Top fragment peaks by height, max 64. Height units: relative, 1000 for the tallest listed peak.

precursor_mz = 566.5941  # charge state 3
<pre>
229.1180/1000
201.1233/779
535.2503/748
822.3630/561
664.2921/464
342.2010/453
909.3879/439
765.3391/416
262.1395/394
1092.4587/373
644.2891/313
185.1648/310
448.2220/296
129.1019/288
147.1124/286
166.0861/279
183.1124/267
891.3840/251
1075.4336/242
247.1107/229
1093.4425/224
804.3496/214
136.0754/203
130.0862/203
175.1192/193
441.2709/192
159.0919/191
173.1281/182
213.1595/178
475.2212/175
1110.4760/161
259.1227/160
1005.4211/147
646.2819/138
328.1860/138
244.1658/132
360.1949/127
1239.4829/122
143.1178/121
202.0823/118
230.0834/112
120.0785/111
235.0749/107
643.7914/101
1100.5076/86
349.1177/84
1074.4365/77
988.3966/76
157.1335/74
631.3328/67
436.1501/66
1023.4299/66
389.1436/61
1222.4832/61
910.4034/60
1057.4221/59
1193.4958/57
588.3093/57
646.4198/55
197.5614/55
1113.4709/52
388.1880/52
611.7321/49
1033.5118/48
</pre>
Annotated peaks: y1-H2O = 129.10; y1-NH3 = 130.09; y1 = 147.11; imm(W) = 159.09; internal-IV-CO = 185.16; a2 = 201.12; internal-SN = 202.08; internal-IV = 213.16; b2 = 229.12; internal-M(+15.99)S = 235.07; internal-VM(+15.99) = 247.11; y4-H2O 2+ = 259.12; y2 = 262.14; internal-DIV = 328.19; b3 = 342.20; internal-M(+15.99)SN = 349.12; internal-IVM(+15.99) = 360.19; internal-SWD = 389.14; internal-M(+15.99)SNS = 436.15; b4 = 441.27; y3 = 448.22; internal-DIVM(+15.99) = 475.22; y4 = 535.25; b5 = 588.31; y5-H2O = 646.28; y5 = 664.29; y6 = 765.34; y7-H2O = 804.35; y7 = 822.36; y8-H2O = 891.38; y8 = 909.39; y9-H2O = 1005.42; y9 = 1023.43; y10-H2O = 1092.46; y10-NH3 = 1093.44; y10 = 1110.48; y11-H2O = 1239.48
Plausible peptides:
#1 IDIVM(+15.99)SNSGTESWDK: 99%
Modified residues: oxidation on M5
Error: -0.6 ppm
Matched intensity: 76%
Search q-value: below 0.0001
Organism: Sordaria macrospora
Precursor neutral mass: 1696.760 Da
Order not shown by the fragments: I1-D2

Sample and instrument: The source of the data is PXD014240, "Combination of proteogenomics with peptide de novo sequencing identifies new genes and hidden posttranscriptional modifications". Species sampled: Sordaria macrospora. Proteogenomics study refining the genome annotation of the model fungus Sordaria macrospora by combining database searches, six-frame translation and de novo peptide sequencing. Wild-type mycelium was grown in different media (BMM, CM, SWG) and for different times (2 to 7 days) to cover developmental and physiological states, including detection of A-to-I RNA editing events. Sample details: strain: R19027 (wild type); genotype: wild type; genome: PRJNA391581; material: mycelium; time: 7 days; medium: BMM liquid medium; method: trypsin digestion, pH 8. Protease for the digest: trypsin.